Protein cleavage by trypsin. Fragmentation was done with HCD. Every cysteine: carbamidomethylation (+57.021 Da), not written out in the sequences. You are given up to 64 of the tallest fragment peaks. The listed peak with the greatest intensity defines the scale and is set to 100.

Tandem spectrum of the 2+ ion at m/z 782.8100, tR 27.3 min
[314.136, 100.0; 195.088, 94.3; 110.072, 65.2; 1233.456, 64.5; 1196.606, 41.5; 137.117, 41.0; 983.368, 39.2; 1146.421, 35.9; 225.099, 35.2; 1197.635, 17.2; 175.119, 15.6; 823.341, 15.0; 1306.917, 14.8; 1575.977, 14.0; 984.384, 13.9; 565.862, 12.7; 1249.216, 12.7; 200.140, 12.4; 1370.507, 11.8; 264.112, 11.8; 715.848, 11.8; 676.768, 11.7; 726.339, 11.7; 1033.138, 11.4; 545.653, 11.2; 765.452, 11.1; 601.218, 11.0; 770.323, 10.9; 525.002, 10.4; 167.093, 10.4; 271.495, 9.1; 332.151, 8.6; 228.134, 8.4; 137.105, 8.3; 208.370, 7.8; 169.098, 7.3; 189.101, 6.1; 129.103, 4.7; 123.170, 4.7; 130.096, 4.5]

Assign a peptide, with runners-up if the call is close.
1) HGHSYCSSQGCER (prob. 99%)

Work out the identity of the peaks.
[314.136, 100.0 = b3-H2O; 195.088, 94.3 = b2; 110.072, 65.2 = imm H; 1233.456, 64.5 = y10; 1196.606, 41.5 = ?; 137.117, 41.0 = ?; 983.368, 39.2 = y8; 1146.421, 35.9 = y9; 225.099, 35.2 = internal HS; 1197.635, 17.2 = ?; 175.119, 15.6 = y1; 823.341, 15.0 = y7; 1306.917, 14.8 = ?; 1575.977, 14.0 = ?; 984.384, 13.9 = ?; 565.862, 12.7 = ?; 1249.216, 12.7 = ?; 200.140, 12.4 = ?; 1370.507, 11.8 = y11; 264.112, 11.8 = ?; 715.848, 11.8 = ?; 676.768, 11.7 = y11-H2O²⁺; 726.339, 11.7 = ?; 1033.138, 11.4 = ?; 545.653, 11.2 = ?; 765.452, 11.1 = ?; 601.218, 11.0 = ?; 770.323, 10.9 = ?; 525.002, 10.4 = ?; 167.093, 10.4 = a2; 271.495, 9.1 = ?; 332.151, 8.6 = b3; 228.134, 8.4 = ?; 137.105, 8.3 = ?; 208.370, 7.8 = ?; 169.098, 7.3 = ?; 189.101, 6.1 = ?; 129.103, 4.7 = ?; 123.170, 4.7 = ?; 130.096, 4.5 = ?]

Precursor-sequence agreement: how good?
The calculated value is m/z 782.8044, and the resulting error is +7.1 ppm.